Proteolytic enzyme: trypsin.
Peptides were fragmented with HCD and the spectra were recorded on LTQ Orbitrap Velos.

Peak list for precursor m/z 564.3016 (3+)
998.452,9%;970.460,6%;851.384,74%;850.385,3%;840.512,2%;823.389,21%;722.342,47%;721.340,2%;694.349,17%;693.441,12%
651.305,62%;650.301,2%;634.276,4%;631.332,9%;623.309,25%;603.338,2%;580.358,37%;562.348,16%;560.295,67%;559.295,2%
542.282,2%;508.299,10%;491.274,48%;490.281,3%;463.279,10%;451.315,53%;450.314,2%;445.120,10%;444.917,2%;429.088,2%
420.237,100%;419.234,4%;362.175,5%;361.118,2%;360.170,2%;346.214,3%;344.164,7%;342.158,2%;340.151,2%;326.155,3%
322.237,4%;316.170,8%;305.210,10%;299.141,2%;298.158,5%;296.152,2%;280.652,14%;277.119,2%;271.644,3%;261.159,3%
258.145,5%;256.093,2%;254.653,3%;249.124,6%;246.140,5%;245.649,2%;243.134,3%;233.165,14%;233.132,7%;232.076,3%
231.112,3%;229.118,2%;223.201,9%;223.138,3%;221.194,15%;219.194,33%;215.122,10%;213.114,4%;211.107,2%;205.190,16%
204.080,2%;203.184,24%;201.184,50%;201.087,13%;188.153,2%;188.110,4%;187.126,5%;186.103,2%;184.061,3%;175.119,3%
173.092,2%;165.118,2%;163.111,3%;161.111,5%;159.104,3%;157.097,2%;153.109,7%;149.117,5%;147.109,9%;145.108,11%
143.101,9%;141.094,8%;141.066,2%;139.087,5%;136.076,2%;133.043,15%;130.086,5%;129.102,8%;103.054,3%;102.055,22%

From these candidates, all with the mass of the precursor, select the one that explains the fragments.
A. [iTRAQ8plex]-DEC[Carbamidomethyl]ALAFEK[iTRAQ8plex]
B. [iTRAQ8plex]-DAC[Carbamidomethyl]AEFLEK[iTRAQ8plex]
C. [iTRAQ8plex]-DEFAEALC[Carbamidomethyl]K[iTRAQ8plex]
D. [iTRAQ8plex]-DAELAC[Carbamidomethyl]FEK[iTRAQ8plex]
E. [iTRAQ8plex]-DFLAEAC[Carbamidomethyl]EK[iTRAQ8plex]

The answer is B, [iTRAQ8plex]-DAC[Carbamidomethyl]AEFLEK[iTRAQ8plex].

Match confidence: 99%
Peak annotations: 102.055 -> E immonium, 133.043 -> C(cam) immonium, 173.092 -> AE-CO internal, 201.087 -> AE internal, 204.080 -> AC[Carbamidomethyl]-CO internal, 232.076 -> AC[Carbamidomethyl] internal, 233.165 -> FL-CO internal, 243.134 -> LE internal, 249.124 -> EF-CO internal, 261.159 -> FL internal, 277.119 -> EF internal, 305.210 -> whole tag, 361.118 -> C[Carbamidomethyl]AE internal, 420.237 -> b1, 451.315 -> y1, 463.279 -> a2, 491.274 -> b2, 562.348 -> y2-H2O, 580.358 -> y2, 623.309 -> a3, 651.305 -> b3, 693.441 -> y3, 694.349 -> a4, 722.342 -> b4, 823.389 -> a5, 840.512 -> y4, 851.384 -> b5, 970.460 -> a6, 998.452 -> b6